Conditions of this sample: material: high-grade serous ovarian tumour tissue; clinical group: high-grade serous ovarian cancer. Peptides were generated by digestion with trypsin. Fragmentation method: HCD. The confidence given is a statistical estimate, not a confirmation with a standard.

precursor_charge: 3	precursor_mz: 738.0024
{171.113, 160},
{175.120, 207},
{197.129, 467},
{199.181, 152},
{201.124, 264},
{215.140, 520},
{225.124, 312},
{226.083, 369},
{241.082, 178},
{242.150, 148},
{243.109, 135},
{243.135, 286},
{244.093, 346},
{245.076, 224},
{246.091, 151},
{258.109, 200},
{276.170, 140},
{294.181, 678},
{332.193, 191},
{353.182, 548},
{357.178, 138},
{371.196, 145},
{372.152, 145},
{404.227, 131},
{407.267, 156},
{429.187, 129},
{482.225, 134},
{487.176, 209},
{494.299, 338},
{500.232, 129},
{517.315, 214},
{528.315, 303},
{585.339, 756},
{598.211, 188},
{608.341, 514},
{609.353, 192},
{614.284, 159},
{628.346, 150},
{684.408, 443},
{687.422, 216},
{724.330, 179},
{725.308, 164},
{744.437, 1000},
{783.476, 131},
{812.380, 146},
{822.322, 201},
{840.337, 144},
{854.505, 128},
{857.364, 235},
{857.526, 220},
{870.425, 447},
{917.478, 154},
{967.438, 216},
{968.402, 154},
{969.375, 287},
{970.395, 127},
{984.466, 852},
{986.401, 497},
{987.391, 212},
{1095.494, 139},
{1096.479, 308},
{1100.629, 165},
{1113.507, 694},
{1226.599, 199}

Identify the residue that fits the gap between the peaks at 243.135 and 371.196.
gap=128.061; residue=glutamine (Q); residue mass=128.059

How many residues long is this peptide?
It contains 18 residues.

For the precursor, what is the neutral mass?
2210.985 Da. Working: subtract the proton mass 1.00728 from the m/z, then multiply by 3.

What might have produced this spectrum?
ELQENQDEIENMMNSIFK
Reliability: 0.99
Other contenders: none found

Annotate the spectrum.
{"201.124": "int SI", "215.140": "a2", "225.124": "b2-H2O", "226.083": "int EN-H2O", "242.150": "int LQ", "243.109": "int NQ", "243.135": "b2", "244.093": "int EN", "245.076": "int DE", "246.091": "int NM", "258.109": "int QE", "276.170": "y2-H2O", "294.181": "y2", "353.182": "b3-H2O", "357.178": "int IEN", "371.196": "b3", "372.152": "int QEN", "407.267": "y3", "482.225": "b4-H2O", "494.299": "y4", "500.232": "b4", "608.341": "y5", "614.284": "b5", "724.330": "b6-H2O", "725.308": "b6-NH3", "840.337": "b7-NH3", "857.364": "b7", "870.425": "y7", "967.438": "y8-NH3", "968.402": "b8-H2O", "969.375": "b8-NH3", "984.466": "y8", "986.401": "b8", "1095.494": "y9-H2O", "1096.479": "y9-NH3", "1113.507": "y9", "1226.599": "y10"}